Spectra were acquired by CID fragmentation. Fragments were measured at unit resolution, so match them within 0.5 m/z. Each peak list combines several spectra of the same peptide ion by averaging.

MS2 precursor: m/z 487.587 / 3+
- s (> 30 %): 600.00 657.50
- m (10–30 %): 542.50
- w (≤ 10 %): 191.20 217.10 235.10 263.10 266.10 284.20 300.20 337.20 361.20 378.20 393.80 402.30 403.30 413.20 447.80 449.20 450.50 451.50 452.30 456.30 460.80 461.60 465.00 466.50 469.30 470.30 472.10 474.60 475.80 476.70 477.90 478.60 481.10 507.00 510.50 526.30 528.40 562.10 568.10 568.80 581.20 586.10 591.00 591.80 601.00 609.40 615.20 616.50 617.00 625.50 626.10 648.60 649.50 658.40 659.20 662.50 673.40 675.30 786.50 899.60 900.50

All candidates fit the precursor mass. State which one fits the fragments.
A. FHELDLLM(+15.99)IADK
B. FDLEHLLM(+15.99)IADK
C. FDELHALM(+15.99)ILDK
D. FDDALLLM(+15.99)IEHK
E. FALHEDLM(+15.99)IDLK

D fits best. b and y ions matched to peaks: 3 for A, 5 for B, 4 for C, 18 for D and 4 for E.

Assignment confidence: 0.99
Annotated peaks: 235.10 [a2], 263.10 [b2], 378.20 [b3], 393.80 [y6^2], 413.20 [y3], 450.50 [y7^2], 507.00 [y8^2], 526.30 [y4], 542.50 [y9^2], 600.00 [y10^2], 657.50 [y11^2], 673.40 [y5], 786.50 [y6], 899.60 [y7], 900.50 [y7+i]